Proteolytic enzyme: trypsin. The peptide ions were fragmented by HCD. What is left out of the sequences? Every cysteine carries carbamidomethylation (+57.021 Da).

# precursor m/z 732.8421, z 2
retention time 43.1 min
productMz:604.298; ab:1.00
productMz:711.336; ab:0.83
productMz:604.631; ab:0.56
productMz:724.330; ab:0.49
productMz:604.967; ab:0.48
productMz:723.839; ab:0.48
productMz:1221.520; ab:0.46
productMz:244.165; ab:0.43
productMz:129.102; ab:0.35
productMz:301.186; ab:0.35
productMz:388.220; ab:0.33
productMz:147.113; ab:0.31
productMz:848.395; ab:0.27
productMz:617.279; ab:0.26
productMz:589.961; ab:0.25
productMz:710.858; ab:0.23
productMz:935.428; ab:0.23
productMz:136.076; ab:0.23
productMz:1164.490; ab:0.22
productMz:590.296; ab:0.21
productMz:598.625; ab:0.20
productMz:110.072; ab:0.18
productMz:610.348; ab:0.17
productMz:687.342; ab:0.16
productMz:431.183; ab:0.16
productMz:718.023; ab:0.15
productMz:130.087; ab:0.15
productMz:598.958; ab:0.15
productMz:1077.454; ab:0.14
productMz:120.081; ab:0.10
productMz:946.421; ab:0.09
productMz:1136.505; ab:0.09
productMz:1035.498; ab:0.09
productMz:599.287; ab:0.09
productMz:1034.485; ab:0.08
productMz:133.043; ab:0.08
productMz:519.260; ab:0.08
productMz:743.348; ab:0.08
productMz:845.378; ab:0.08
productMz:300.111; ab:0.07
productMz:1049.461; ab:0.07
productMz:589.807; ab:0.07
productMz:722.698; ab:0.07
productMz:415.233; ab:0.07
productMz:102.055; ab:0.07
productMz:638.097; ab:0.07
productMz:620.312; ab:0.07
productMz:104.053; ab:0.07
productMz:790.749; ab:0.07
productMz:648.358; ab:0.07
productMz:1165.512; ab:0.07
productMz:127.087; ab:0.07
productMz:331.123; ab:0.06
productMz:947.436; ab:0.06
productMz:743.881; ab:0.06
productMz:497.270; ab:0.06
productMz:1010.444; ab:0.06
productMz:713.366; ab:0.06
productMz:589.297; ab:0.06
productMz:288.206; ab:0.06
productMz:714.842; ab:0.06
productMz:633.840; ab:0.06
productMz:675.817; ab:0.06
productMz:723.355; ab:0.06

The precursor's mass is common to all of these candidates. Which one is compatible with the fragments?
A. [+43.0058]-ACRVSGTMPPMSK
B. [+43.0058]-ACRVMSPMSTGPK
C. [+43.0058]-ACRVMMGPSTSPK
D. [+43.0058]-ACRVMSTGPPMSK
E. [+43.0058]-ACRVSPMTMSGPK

Answer: E
Matches (b and y ions) = 7 for A, 11 for B, 8 for C, 5 for D and 17 for E.

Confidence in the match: near certain, 99%
Peak assignments: [(147.113, "y1"), (244.165, "y2"), (301.186, "y3"), (388.220, "y4"), (519.260, "y5"), (620.312, "y6"), (848.395, "y8"), (935.428, "y9"), (1034.485, "y10"), (675.817, "y12²⁺"), (431.183, "b3"), (617.279, "b5"), (845.378, "b7"), (946.421, "b8"), (1077.454, "b9"), (1164.490, "b10"), (1221.520, "b11"), (129.102, "y1-H2O"), (130.087, "y1-NH3"), (1049.461, "a9"), (1136.505, "a10"), (723.839, "prec-H2O²⁺"), (724.330, "prec-NH3²⁺"), (104.053, "Imm-M"), (133.043, "Imm-C(cam)")]